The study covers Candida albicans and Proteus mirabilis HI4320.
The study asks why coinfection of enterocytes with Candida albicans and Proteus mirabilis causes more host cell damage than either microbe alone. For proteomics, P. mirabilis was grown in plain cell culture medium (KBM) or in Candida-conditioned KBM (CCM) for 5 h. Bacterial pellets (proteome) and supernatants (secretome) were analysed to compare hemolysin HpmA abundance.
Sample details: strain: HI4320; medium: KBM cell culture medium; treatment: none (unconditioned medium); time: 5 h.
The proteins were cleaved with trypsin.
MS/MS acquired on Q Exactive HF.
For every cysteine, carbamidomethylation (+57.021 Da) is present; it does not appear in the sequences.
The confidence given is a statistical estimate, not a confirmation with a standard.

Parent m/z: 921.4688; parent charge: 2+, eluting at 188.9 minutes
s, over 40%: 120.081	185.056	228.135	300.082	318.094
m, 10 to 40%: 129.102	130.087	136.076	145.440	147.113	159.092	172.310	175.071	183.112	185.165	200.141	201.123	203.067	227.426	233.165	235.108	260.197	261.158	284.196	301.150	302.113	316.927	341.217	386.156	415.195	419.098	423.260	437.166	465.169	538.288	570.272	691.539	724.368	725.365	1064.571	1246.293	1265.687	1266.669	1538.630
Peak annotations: imm. F (120.081), b3 (318.094), b3-H2O (300.082), LN internal (228.135), b2-H2O (185.056), y1 (147.113), y4 (538.288), b2 (203.067), LS internal (201.123), y3 (423.260), y8 (1064.571), LLN internal (341.217), y5 (724.368), y1-NH3 (130.087), y2 (260.197), y1-H2O (129.102), imm. Y (136.076), imm. W (159.092), LWD internal (415.195), LN-CO internal (200.141), FL internal (261.158), FL-CO internal (233.165), WD internal (302.113), a2 (175.071), LS-H2O internal (183.112)
Best hit: DSDFLSLLNLWDYLK
P(correct): 0.99
PTMs: none; Monoisotopic mass: 1840.9247 Da; Backbone bonds with an ion: 8 of 14; Source protein: RNA helicase (hrpA, B4ETS2); Observed mass: 1840.923 Da; Order not shown by the fragments: D1-S2, F4-L7, L8-L10